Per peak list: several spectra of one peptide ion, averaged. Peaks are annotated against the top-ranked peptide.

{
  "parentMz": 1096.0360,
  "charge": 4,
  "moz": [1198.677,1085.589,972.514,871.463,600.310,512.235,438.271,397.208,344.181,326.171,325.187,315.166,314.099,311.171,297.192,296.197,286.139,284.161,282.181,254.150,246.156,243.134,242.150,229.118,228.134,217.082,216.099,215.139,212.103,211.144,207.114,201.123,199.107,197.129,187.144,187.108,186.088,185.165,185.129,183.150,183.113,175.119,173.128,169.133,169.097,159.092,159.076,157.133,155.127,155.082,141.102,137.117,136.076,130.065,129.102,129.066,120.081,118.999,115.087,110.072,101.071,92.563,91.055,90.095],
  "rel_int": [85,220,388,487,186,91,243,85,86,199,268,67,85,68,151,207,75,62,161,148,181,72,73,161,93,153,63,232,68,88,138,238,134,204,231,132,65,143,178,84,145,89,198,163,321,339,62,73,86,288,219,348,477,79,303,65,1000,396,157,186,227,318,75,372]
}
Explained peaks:
- y1, 175.119
- y2, 246.156
- y5, 600.310
- y8, 871.463
- y9, 972.514
- y10, 1085.589
- y11, 1198.677
- b2, 217.082
- internal GAV, 228.134
- internal KPA, 297.192
- internal PGAV, 325.187
- internal PEV, 326.171
- internal IGEP, 397.208
- internal PGAVL, 438.271
- immonium Q, 101.071
- immonium F, 120.081
- immonium Y, 136.076
Suggested sequence: TDSEFN(deam)VIGEPEVFYCKPADDYLPQPGAVLITGITPQEAR
P(correct): 0.60
Other possibilities: n/a

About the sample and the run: The sample analysed here came from Escherichia coli. MS/MS fragmentation: HCD.